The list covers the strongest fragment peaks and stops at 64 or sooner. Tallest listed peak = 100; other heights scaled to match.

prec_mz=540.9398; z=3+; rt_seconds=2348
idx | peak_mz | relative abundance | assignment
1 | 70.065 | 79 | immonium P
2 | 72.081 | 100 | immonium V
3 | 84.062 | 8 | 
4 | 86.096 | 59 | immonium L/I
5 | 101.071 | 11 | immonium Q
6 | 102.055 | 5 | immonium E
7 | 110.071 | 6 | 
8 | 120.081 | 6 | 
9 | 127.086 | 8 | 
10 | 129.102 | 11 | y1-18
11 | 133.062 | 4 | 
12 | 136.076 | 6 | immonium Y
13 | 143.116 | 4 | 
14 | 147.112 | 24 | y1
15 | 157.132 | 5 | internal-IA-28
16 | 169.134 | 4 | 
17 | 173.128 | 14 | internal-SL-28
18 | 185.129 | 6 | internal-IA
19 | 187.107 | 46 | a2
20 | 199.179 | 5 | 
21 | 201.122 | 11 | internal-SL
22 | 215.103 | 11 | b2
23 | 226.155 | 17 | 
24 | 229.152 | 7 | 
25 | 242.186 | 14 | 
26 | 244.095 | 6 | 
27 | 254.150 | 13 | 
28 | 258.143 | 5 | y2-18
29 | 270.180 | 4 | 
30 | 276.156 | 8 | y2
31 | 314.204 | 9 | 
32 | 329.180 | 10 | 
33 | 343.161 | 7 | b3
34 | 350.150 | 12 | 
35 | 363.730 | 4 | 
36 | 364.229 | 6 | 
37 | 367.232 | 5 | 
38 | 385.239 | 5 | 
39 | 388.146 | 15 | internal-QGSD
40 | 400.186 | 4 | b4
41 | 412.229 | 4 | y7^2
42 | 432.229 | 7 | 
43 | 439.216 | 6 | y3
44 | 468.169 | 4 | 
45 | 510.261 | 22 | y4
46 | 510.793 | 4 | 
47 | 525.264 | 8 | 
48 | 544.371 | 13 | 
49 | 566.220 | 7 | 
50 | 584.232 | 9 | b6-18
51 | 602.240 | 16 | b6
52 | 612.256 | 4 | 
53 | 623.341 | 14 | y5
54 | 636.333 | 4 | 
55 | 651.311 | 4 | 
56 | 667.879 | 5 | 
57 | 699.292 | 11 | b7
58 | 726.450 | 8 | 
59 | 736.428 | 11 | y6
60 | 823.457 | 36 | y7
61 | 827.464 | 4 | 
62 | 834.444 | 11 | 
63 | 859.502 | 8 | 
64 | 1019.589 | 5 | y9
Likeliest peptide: DVQGSDPVSLIAYEK [secure, 99%]
Calculated mass: 1619.8043 Da
Error: -4.1 ppm
Explained intensity: 69%
Observed mass: 1619.798 Da
Order not shown by the fragments: D1-V2, S5-D6

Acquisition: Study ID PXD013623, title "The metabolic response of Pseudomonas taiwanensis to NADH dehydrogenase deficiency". Material from Pseudomonas taiwanensis was analysed. Sample conditions: strain: VLB120; material: cells. Enzyme: trypsin. Recorded on 6550 iFunnel Q-TOF LC/MS.